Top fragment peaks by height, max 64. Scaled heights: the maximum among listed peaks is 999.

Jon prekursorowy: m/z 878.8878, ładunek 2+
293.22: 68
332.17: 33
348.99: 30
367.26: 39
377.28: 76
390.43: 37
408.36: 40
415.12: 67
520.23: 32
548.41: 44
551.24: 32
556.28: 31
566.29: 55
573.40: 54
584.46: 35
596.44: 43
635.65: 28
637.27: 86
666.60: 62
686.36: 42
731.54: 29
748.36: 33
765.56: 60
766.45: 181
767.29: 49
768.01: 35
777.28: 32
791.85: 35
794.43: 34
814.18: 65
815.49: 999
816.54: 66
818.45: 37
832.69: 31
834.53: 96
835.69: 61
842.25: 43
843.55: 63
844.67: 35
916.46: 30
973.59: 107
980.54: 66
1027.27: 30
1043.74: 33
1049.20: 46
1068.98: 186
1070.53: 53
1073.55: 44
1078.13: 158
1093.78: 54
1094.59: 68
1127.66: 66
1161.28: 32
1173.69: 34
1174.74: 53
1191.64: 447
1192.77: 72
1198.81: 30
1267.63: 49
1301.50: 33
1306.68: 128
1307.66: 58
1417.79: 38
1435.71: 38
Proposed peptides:
1. GTYEDPNTIEM(ox)LSDR | 99%
Modifications: oxidation on M11; Elemental formula: C72H113N19O30S; Monoisotopic mass: 1755.7621 Da; Precursor mass error: -0.6 ppm; Explained intensity: 34%; Backbone bonds with an ion: 9 of 14
Interpreted peaks: y10 (1191.64); y6 (766.45); y11 (1306.68); b9-H2O (973.59); y5 (637.27); y3 (377.28); y10 isotope (1192.77); y9 (1094.59); y8 (980.54); y11 isotope (1307.66); b5 (566.29); b11 (1267.63); y6 isotope (767.29); y10²⁺ (596.44); y12 (1435.71); y12-H2O (1417.79); y10-H2O (1173.69); y6-H2O (748.36); b7 (777.28)

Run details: The sample: organism: Limnospira platensis (Arthrospira platensis); material: cell envelope. Digestion of the proteins employed trypsin. Instrument: LTQ Orbitrap Elite; fragmentation: CID. The fragment scans are low resolution (about ±0.5 m/z).